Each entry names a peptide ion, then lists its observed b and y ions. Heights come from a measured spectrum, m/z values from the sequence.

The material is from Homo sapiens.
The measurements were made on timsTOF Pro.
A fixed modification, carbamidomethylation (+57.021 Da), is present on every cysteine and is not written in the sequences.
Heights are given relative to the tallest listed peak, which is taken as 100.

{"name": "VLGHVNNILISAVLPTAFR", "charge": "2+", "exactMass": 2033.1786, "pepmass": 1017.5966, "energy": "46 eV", "msms": [[322.187, 27, "y2+"], [393.224, 20, "y3+"], [407.240, 70, "b4+"], [494.272, 18, "y4+"], [506.309, 36, "b5+"], [591.325, 100, "y5+"], [620.352, 29, "b6+"], [704.409, 25, "y6+"], [734.394, 22, "b7+"], [803.477, 30, "y7+"], [847.478, 38, "b8+"], [874.515, 16, "y8+"], [960.562, 9, "b9+"], [961.547, 38, "y9+"], [1073.647, 25, "b10+"], [1074.631, 25, "y10+"], [1160.679, 14, "b11+"], [1187.715, 14, "y11+"], [1231.716, 15, "b12+"], [1330.784, 9, "b13+"], [1443.868, 17, "b14+"], [1528.885, 3, "y14+"]]}

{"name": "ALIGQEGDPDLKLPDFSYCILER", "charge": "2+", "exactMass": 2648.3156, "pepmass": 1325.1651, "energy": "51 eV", "msms": [[784.384, 100, "b8+"], [996.463, 65, "b10+"], [1109.547, 35, "b11+"], [1299.604, 15, "y10+"], [1350.726, 28, "b13+"], [1412.688, 14, "y11+"]]}

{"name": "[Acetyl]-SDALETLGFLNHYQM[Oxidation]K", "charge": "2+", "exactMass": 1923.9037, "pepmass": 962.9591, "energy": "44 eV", "msms": [[245.077, 26, "b2+"], [294.148, 15, "y2+"], [316.114, 100, "b3+"], [422.207, 19, "y3+"], [429.198, 41, "b4+"], [558.241, 97, "b5+"], [585.270, 21, "y4+"], [659.288, 48, "b6+"], [722.329, 11, "y5+"], [772.372, 21, "b7+"], [829.394, 22, "b8+"], [836.372, 24, "y6+"], [949.456, 12, "y7+"], [976.462, 4, "b9+"], [1089.546, 12, "b10+"], [1096.524, 22, "y8+"], [1153.546, 35, "y9+"], [1266.630, 13, "y10+"], [1367.678, 15, "y11+"], [1496.720, 8, "y12+"], [1503.711, 11, "b13+"]]}

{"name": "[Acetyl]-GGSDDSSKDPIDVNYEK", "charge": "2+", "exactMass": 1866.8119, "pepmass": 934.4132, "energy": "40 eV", "msms": [[276.155, 92, "y2+"], [439.219, 54, "y3+"], [474.147, 49, "b5+"], [553.262, 58, "y4+"], [648.211, 100, "b7+"], [652.330, 68, "y5+"], [767.357, 63, "y6+"], [776.306, 93, "b8+"], [880.441, 44, "y7+"], [891.333, 55, "b9+"], [977.494, 20, "y8+"], [988.385, 46, "b10+"], [1092.521, 35, "y9+"], [1101.469, 15, "b11+"], [1216.496, 76, "b12+"], [1220.616, 79, "y10+"]]}

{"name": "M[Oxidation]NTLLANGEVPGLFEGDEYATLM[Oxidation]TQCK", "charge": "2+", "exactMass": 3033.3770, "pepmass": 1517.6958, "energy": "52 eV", "msms": [[589.301, 100, "b5+"], [660.339, 76, "b6+"], [774.381, 19, "b7+"], [831.403, 80, "b8+"], [1059.514, 39, "b10+"], [1131.517, 20, "y9+"]]}

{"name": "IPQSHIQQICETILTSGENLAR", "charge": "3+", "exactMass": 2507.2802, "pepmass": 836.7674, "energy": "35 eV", "msms": [[246.156, 55, "y2+"], [359.240, 37, "y3+"], [373.693, 54, "y7++"], [424.217, 33, "y8++"], [466.751, 68, "b8++"], [473.283, 41, "y4+"], [480.759, 35, "y9++"], [523.293, 51, "b9++"], [537.301, 22, "y10++"], [563.294, 27, "b5+"], [587.825, 37, "y11++"], [602.326, 31, "y5+"], [603.308, 49, "b10++"], [652.346, 42, "y12++"], [659.347, 72, "y6+"], [667.830, 63, "b11++"], [676.378, 7, "b6+"], [718.354, 100, "b12++"], [732.362, 31, "y13++"], [746.379, 97, "y7+"], [774.896, 61, "b13++"], [804.436, 23, "b7+"], [831.438, 30, "b14++"], [847.427, 61, "y8+"], [852.933, 52, "y15++"], [881.961, 33, "b15++"], [916.962, 36, "y16++"], [925.477, 21, "b16++"], [932.495, 98, "b8+"], [953.988, 7, "b17++"], [960.511, 64, "y9+"], [973.504, 47, "y17++"], [1018.510, 9, "b18++"], [1042.034, 46, "y18++"], [1045.579, 37, "b9+"], [1073.595, 6, "y10+"], [1075.531, 42, "b19++"], [1085.550, 40, "y19++"], [1174.643, 15, "y11+"], [1198.105, 24, "y21++"], [1303.685, 27, "y12+"], [1463.716, 51, "y13+"], [1548.784, 23, "b13+"]]}

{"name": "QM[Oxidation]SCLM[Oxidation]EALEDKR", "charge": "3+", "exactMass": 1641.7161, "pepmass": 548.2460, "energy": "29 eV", "msms": [[303.214, 84, "y2+"], [363.133, 82, "b3+"], [418.241, 100, "y3+"], [430.727, 74, "y7++"], [504.245, 59, "y8++"], [523.164, 50, "b4+"], [547.283, 65, "y4+"], [560.787, 63, "y9++"], [636.248, 73, "b5+"], [640.802, 52, "y10++"], [660.367, 75, "y5+"], [684.318, 29, "y11++"], [731.405, 30, "y6+"], [783.283, 32, "b6+"], [860.447, 32, "y7+"], [1007.483, 45, "y8+"]]}

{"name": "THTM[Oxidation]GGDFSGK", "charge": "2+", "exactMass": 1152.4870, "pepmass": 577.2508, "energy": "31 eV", "msms": [[239.114, 77, "b2+"], [291.166, 50, "y3+"], [340.162, 44, "b3+"], [438.235, 81, "y4+"], [487.197, 30, "b4+"], [544.218, 7, "b5+"], [553.262, 63, "y5+"], [601.240, 70, "b6+"], [610.283, 14, "y6+"], [667.305, 35, "y7+"], [716.267, 43, "b7+"], [814.340, 75, "y8+"], [863.335, 20, "b8+"], [915.388, 100, "y9+"], [950.367, 44, "b9+"], [1007.389, 46, "b10+"]]}

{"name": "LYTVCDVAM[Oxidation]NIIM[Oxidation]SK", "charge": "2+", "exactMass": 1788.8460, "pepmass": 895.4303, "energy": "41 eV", "msms": [[234.145, 35, "y2+"], [277.155, 26, "b2+"], [378.202, 28, "b3+"], [381.180, 100, "y3+"], [477.271, 19, "b4+"], [494.264, 32, "y4+"], [607.348, 9, "y5+"], [637.301, 3, "b5+"], [721.391, 23, "y6+"], [752.328, 7, "b6+"], [851.397, 15, "b7+"], [868.427, 25, "y7+"], [922.434, 3, "b8+"], [939.464, 22, "y8+"], [1038.532, 22, "y9+"], [1153.559, 7, "y10+"], [1183.512, 10, "b10+"], [1296.596, 8, "b11+"], [1313.590, 16, "y11+"], [1412.658, 15, "y12+"]]}

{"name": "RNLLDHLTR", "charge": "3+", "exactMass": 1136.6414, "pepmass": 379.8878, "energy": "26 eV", "msms": [[271.151, 49, "b2+"], [276.167, 93, "y2+"], [375.206, 67, "b6++"], [384.235, 73, "b3+"], [389.251, 100, "y3+"], [497.319, 30, "b4+"], [526.310, 80, "y4+"], [612.346, 59, "b5+"], [641.337, 55, "y5+"]]}

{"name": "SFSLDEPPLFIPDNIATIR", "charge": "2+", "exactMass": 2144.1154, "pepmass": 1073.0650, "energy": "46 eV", "msms": [[235.108, 14, "b2+"], [288.203, 12, "y2+"], [322.140, 17, "b3+"], [389.251, 18, "y3+"], [435.224, 22, "b4+"], [460.288, 21, "y4+"], [550.251, 30, "b5+"], [573.372, 14, "y5+"], [679.293, 34, "b6+"], [687.415, 54, "y6+"], [776.346, 31, "b7+"], [802.442, 10, "y7+"], [873.399, 18, "b8+"], [899.495, 100, "y8+"], [986.483, 22, "b9+"], [1012.579, 47, "y9+"], [1133.551, 19, "b10+"], [1159.647, 19, "y10+"], [1246.635, 4, "b11+"], [1272.731, 16, "y11+"], [1369.784, 10, "y12+"], [1466.837, 24, "y13+"], [1595.879, 6, "y14+"]]}